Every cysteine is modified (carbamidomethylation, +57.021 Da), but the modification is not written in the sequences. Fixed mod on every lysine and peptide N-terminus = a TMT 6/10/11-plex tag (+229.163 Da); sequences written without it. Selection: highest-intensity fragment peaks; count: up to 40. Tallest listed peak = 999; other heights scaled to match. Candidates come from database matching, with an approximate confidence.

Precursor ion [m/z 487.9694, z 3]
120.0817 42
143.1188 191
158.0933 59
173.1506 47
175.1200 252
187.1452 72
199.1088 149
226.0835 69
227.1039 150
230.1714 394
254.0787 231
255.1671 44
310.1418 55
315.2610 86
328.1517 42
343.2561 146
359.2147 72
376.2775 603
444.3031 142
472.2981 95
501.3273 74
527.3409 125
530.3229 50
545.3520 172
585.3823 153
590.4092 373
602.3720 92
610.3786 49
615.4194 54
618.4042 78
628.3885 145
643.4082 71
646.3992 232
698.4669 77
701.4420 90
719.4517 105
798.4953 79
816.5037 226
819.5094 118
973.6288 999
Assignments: int(TP) at 199.1088, int(PE) at 227.1039, whole tag at 230.1714, int(TPE-H2O) at 310.1418, a1 at 315.2610, int(TPE) at 328.1517, b1 at 343.2561, y1 at 376.2775, b2 at 444.3031, b3-H2O at 527.3409, b3 at 545.3520, y3 at 590.4092, a4 at 618.4042, b4-H2O at 628.3885, b4 at 646.3992, y4-H2O at 701.4420, y4 at 719.4517, y5-H2O at 798.4953, y5 at 816.5037
Ranked matches:
- ITTTPETLK: near certain
PTMs: only the fixed ones
Explained intensity: 54%
From protein: 2-oxoglutarate dehydrogenase E1 component (odhA, Q59106)
Protein positions: 567-575
Organism: Cupriavidus necator
Precursor neutral mass: 1460.886 Da
Order not fixed by the main ion series: T7-L8

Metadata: Origin (species): Cupriavidus necator H16. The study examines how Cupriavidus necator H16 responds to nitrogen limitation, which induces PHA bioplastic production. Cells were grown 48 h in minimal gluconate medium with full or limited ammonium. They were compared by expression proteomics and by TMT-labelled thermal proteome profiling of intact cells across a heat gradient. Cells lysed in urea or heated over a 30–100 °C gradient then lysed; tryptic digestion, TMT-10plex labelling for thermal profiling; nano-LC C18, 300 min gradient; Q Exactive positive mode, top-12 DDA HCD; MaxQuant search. Sample details: strain: H16; material: cells. The proteins were cleaved with trypsin. MS instrument: Q Exactive. Charge deconvolution was applied to those fragments whose charge was readable.